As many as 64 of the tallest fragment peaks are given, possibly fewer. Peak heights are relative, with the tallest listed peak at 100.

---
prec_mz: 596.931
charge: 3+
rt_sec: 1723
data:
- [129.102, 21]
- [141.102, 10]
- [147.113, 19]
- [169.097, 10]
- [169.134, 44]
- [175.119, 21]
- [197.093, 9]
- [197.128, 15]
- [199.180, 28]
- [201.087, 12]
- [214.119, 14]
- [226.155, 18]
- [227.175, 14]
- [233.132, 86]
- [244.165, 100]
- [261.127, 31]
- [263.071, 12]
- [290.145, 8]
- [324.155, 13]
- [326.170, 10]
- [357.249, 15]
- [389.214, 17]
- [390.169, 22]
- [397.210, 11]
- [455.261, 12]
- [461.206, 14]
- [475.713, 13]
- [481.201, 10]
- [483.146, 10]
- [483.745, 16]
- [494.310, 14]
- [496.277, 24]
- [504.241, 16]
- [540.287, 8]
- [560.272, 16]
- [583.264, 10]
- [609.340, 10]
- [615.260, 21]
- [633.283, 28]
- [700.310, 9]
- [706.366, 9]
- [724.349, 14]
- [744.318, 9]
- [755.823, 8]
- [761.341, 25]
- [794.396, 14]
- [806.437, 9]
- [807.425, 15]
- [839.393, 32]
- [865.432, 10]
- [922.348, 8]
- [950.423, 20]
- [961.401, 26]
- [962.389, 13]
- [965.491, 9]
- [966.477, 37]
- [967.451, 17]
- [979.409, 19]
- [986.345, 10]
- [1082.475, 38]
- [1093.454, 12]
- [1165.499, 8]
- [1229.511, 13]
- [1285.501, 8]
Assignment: M[Oxidation]LEAVM[Oxidation]DQDDDHLPK 99%
Monoisotopic mass: 1787.7706 Da | Matched intensity: 55% | Bond coverage: 12 of 14 | Taxon: Sordaria macrospora | Observed mass: 1787.771 Da | Stretches of unproven order: M1-L2
Assigned peaks: y(1)-H2O+ (129.102) | y(1)+ (147.113) | b(2)-CH4SO+ (197.128) | internal EA (201.087) | y(2)-H2O+ (226.155) | a(2)+ (233.132) | y(2)+ (244.165) | b(2)+ (261.127) | internal M[Oxidation]D (263.071) | b(3)-CH4SO+ (326.170) | y(3)+ (357.249) | b(3)+ (390.169) | b(4)-CH4SO+ (397.210) | b(4)+ (461.206) | y(8)-NH3++ (475.713) | internal DDHL (481.201) | internal DDDH (483.146) | y(4)+ (494.310) | b(5)-CH4SO+ (496.277) | b(5)+ (560.272) | y(10)-CH4SO++ (583.264) | y(5)+ (609.340) | y(10)++ (615.260) | y(12)++ (700.310) | y(13)-H2O++ (755.823) | y(7)+ (839.393) | y(8)-NH3+ (950.423) | y(8)+ (967.451) | y(9)+ (1082.475) | y(10)+ (1229.511)

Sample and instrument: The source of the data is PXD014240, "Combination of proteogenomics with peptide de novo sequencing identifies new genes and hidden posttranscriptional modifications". The sample comes from Sordaria macrospora. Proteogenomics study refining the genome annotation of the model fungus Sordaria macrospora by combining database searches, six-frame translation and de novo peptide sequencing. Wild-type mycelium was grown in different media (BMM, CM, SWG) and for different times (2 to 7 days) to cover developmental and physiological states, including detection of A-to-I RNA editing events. Sample conditions: strain: R19027 (wild type); genotype: wild type; genome: PRJNA391581; material: mycelium; time: 7 days; medium: BMM liquid medium; method: trypsin digestion, pH 8. The sample was digested using trypsin.